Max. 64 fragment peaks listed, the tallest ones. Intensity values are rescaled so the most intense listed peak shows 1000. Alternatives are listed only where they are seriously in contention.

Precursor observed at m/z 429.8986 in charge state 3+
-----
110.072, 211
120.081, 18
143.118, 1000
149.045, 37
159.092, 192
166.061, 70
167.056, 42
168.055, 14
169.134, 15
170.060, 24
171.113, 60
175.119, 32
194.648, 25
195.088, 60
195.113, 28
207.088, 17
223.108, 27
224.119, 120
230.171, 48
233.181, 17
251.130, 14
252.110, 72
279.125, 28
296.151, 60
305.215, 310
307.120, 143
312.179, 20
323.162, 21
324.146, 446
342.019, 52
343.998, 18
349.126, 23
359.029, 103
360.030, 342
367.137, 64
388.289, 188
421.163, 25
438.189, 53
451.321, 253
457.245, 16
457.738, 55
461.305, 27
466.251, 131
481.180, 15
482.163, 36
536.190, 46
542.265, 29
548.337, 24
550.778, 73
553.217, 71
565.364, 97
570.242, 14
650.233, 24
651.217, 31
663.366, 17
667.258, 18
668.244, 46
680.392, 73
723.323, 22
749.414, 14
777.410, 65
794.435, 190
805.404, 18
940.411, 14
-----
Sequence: GIWHNDNK(tmtpro)
Confidence in the match: 99%
Modified residues: a TMTpro tag on K8
Backbone bonds with an ion: 6 of 7
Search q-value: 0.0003
Precursor neutral mass: 1286.674 Da
Peak assignments:
-----
110.072, 211 "imm(H)"
120.081, 18 "?"
143.118, 1000 "a2"
149.045, 37 "?"
159.092, 192 "imm(W)"
166.061, 70 "?"
167.056, 42 "?"
168.055, 14 "?"
169.134, 15 "?"
170.060, 24 "?"
171.113, 60 "b2"
175.119, 32 "?"
194.648, 25 "?"
195.088, 60 "?"
195.113, 28 "?"
207.088, 17 "?"
223.108, 27 "?"
224.119, 120 "?"
230.171, 48 "?"
233.181, 17 "?"
251.130, 14 "?"
252.110, 72 "internal HN"
279.125, 28 "?"
296.151, 60 "internal WH-CO"
305.215, 310 "whole tag"
307.120, 143 "?"
312.179, 20 "?"
323.162, 21 "?"
324.146, 446 "internal WH"
342.019, 52 "?"
343.998, 18 "?"
349.126, 23 "?"
359.029, 103 "?"
360.030, 342 "?"
367.137, 64 "internal HND"
388.289, 188 "?"
421.163, 25 "?"
438.189, 53 "internal WHN"
451.321, 253 "y1"
457.245, 16 "y5-H2O^2"
457.738, 55 "y5-NH3^2"
461.305, 27 "?"
466.251, 131 "y5^2"
481.180, 15 "internal HNDN"
482.163, 36 "?"
536.190, 46 "?"
542.265, 29 "?"
548.337, 24 "y2-NH3"
550.778, 73 "y6-NH3^2"
553.217, 71 "internal WHND"
565.364, 97 "y2"
570.242, 14 "?"
650.233, 24 "?"
651.217, 31 "?"
663.366, 17 "y3-NH3"
667.258, 18 "?"
668.244, 46 "?"
680.392, 73 "y3"
723.323, 22 "b6"
749.414, 14 "?"
777.410, 65 "y4-NH3"
794.435, 190 "y4"
805.404, 18 "?"
940.411, 14 "?"
-----

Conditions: The sample comes from Mus musculus. Digestion was done with trypsin. The peptide ions were fragmented by HCD; the mass spectrometer was Orbitrap Fusion Lumos.